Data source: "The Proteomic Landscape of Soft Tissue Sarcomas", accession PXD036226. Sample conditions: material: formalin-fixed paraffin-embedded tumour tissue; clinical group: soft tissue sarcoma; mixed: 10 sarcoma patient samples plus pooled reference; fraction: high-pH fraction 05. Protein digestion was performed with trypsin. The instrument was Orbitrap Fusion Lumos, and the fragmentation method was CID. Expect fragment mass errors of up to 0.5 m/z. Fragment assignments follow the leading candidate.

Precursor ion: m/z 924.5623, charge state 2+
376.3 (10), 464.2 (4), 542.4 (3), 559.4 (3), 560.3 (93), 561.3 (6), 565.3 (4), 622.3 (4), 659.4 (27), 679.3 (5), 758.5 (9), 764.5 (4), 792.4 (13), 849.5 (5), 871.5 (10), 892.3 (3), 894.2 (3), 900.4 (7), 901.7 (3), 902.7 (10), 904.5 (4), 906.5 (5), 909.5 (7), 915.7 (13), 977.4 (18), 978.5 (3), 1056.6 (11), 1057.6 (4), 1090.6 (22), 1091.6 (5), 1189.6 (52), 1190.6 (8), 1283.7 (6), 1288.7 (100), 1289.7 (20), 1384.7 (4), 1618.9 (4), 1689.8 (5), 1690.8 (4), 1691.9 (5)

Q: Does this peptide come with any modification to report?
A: Yes, modified as follows: a TMT 6/10/11-plex tag on the N-terminus and a TMT 6/10/11-plex tag on K14.

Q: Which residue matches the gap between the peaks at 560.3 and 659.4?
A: For a gap of 99.1, the match is valine (V), with residue mass 99.1.

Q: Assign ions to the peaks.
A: y1 at 376.3; y3 at 560.3; y4 at 659.4; y5 at 758.5; y6 at 871.5; y8 at 1056.6; y11 at 1283.7; y12 at 1384.7; b2 at 464.2; b3 at 565.3; b4 at 622.3; b5 at 679.3; b6 at 792.4; b7 at 849.5; b8 at 977.4; b9 at 1090.6; b10 at 1189.6; b11 at 1288.7; y3-18 at 542.4; a6 at 764.5; p-18^2 at 915.7; y3 iso1 at 561.3; b8 iso1 at 978.5; y8 iso1 at 1057.6; b9 iso1 at 1091.6; b10 iso1 at 1190.6; b11 iso1 at 1289.7

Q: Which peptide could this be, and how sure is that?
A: [TMT6plex]-SFTGGLGQLVVPSK[TMT6plex] - high, 99%

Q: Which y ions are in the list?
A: y1, y3, y4, y5, y6, y8, y11 and y12.